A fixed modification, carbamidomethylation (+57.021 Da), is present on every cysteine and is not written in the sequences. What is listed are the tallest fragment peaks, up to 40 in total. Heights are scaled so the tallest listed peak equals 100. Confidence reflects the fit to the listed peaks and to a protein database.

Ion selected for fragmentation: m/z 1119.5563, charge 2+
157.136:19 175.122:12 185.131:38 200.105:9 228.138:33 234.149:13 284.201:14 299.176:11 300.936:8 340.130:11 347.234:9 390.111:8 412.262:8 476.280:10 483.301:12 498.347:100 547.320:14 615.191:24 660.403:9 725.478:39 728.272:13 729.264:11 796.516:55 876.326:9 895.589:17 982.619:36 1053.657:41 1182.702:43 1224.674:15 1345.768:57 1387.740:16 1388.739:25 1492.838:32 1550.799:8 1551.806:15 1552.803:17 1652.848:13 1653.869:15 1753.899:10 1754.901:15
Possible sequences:
#1 ENNCDLFYEASVAGGIPILR, probability 90%
Theoretical neutral mass: 2237.0787 Da
Precursor mass error: +8.7 ppm
Backbone bonds with an ion: 10 of 19
Protein: Homoserine dehydrogenase (hom, A0A1D2KIY0)
Protein positions: 121-140
Taxon: Brochothrix thermosphacta
Stretches of unproven order: E1-L6, G14-I16, P17-L19
Peak annotations: {"175.122": "y1", "228.138": "internal VAG", "299.176": "internal AGGI", "340.130": "b3-H2O", "390.111": "internal NCD", "483.301": "y10-NH3++", "498.347": "y4", "615.191": "b5-H2O", "725.478": "y7", "728.272": "b6-H2O", "729.264": "b6-NH3", "796.516": "y8", "876.326": "b7-NH3", "895.589": "y9", "982.619": "y10", "1053.657": "y11", "1182.702": "y12", "1345.768": "y13", "1492.838": "y14"}

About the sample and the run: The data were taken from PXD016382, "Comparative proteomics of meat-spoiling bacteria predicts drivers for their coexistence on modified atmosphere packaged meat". Experimental condition: material: bacterial cells; medium: meat simulation medium; time: exponential growth phase. enzyme=trypsin. Recorded with HCD fragmentation (instrument: Q Exactive HF-X).